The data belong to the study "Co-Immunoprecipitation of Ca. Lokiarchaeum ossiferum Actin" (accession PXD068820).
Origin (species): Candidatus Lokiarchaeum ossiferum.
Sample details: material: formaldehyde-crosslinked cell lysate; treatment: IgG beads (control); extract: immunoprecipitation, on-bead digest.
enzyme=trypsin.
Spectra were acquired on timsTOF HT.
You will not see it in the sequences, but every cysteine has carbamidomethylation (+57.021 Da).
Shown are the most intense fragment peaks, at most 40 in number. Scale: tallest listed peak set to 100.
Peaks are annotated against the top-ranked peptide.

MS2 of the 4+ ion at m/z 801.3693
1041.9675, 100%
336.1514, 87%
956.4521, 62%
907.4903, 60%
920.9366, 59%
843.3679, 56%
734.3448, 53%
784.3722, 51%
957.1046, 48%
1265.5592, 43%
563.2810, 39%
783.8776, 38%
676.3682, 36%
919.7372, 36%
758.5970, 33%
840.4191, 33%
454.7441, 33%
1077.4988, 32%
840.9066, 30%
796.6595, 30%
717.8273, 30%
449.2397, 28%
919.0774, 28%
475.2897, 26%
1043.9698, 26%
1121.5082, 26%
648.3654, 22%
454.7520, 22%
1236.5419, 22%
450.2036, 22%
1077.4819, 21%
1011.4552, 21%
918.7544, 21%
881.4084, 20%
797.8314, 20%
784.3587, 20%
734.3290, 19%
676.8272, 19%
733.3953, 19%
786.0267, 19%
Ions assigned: 676.8272 y12^2; 734.3290 y13^2; 783.8776 y14^2; 840.4191 y15^2; 1041.9675 y19^2; 1077.4819 y20^2; 786.0267 y22^3; 918.7544 y27^3; 956.4521 y28^3; 336.1514 b3; 449.2397 b4; 563.2810 b6; 676.3682 b7; 733.3953 b8; 784.3722 y14^2 M+1
Top candidate: TAYIGGIGNDSAGDACLVDMQNHHVDTSGVK (fairly high)
Mods: only the fixed ones; Error: +0.8 ppm; Bond coverage: 12 of 30; Protein's organism: Candidatus Lokiarchaeum; Measured neutral mass: 3201.448 Da; Order not shown by the fragments: T1-Y3, D10-S11, G13-C16, M20-K31